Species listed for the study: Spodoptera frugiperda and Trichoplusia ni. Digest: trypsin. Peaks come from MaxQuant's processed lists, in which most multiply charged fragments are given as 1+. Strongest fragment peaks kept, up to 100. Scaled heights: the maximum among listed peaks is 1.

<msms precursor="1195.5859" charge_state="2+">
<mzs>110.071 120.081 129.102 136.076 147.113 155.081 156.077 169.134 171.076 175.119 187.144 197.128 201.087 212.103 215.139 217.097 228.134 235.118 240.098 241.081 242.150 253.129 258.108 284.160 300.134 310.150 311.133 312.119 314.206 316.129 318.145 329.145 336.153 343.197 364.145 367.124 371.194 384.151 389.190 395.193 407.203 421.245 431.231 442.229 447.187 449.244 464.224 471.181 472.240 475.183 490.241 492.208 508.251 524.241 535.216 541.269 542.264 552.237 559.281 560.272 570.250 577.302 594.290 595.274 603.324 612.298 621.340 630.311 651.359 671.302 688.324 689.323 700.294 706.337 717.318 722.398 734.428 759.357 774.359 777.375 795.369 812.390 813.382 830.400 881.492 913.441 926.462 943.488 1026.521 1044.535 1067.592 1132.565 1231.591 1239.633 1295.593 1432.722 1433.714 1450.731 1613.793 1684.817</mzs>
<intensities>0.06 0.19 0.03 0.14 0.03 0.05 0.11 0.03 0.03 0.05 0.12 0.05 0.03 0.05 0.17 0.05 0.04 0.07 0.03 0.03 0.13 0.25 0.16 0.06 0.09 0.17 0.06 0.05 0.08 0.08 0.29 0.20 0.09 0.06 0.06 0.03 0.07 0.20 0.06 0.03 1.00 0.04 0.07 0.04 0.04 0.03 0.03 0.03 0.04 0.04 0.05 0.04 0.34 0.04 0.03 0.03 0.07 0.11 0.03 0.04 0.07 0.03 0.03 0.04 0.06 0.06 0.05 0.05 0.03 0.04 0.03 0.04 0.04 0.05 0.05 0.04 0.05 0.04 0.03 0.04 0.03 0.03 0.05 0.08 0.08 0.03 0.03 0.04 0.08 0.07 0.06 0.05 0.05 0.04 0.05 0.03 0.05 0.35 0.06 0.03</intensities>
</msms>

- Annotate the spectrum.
  407.203 → y(4)
1450.731 → y(14)
508.251 → y(5)
318.145 → b(3)-H2O
253.129 → y(2)
384.151 → internal PNGD
329.145 → internal QEA
120.081 → immonium F
215.139 → internal TL
310.150 → y(3)
258.108 → internal QE
136.076 → immonium Y
242.150 → internal LQ
187.144 → internal TL-CO
156.077 → y(1)
336.153 → b(3)
881.492 → y(8)
235.118 → y(2)-H2O
431.231 → b(4)-H2O
570.250 → internal PNGDSV
371.194 → internal LQE
110.071 → immonium H
1613.793 → y(15)
389.190 → y(4)-H2O
343.197 → internal TLQ
311.133 → internal QEA-H2O
1067.592 → y(10)
603.324 → y(6)-H2O
212.103 → internal PN
734.428 → y(7)
197.128 → internal TL-H2O
621.340 → y(6)
217.097 → b(2)-H2O
1433.714 → y(14)-NH3
490.241 → y(5)-H2O
155.081 → internal PG
706.337 → b(6)
689.323 → b(6)-NH3
442.229 → internal LQEA
560.272 → b(5)-NH3
492.208 → internal QEAY
777.375 → b(7)
421.245 → a(4)
759.357 → b(7)-H2O
472.240 → internal TLQE
1239.633 → y(12)
1684.817 → y(16)
577.302 → b(5)
1432.722 → y(14)-H2O
201.087 → internal EA
559.281 → b(5)-H2O
471.181 → internal PNGDS
688.324 → b(6)-H2O
449.244 → b(4)
240.098 → internal QE-H2O

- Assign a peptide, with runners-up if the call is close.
  - FSTLQEAYPNGDSVFLLTPGPH	secure

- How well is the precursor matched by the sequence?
  The calculated m/z is 1195.5868, so the error is -0.7 ppm.

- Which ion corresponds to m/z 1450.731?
  The signal at m/z 1450.731 corresponds to y(14), namely the last 14 residues (PNGDSVFLLTPGPH), charge 1+.

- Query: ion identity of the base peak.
  The identity of the m/z 407.203 peak is y(4): the last 4 residues (PGPH), charge 1+.